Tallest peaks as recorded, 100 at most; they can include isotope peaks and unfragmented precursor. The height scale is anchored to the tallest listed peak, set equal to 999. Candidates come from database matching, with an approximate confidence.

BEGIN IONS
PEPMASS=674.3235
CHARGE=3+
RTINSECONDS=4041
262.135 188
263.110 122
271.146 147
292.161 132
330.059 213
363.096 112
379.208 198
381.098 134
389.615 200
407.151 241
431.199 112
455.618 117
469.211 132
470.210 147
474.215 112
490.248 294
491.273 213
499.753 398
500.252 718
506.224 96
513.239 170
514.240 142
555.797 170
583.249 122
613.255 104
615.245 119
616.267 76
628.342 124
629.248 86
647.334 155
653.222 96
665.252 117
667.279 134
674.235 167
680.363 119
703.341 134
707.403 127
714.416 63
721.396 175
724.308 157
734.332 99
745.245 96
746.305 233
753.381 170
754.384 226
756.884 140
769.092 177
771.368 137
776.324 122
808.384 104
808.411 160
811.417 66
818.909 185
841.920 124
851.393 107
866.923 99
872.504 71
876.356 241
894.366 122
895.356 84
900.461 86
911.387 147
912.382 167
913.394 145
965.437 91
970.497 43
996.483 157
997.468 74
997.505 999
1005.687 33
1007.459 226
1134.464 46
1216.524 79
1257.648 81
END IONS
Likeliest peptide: VGNNEYSFIPFEYEGKK, probability 90%
Mods: none
Calculated mass: 2019.9578 Da
Precursor mass error: -4.5 ppm
Explained intensity: 27%
Bonds covered: 8 of 16
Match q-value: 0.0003
Taxon: Flavobacterium johnsoniae
Neutral mass: 2019.949 Da
Order taken from the database: V1-N3, Y6-S7, E12-K17
Peak identities:
271.146 → b3+
490.248 → y8-H2O++
555.797 → y9++
746.305 → b7-H2O+
753.381 → y6+
754.384 → y12++
818.909 → y13++
866.923 → y14-H2O++
894.366 → b8-NH3+
900.461 → y7+
911.387 → b8+
997.505 → y8+
1007.459 → b9-NH3+
1257.648 → y10+

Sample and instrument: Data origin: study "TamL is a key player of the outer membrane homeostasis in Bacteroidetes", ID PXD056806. The sample was taken from Flavobacterium johnsoniae. Experimental condition: medium: CYE medium. Proteins were cut into peptides with trypsin. The mass spectrometer was timsTOF Pro.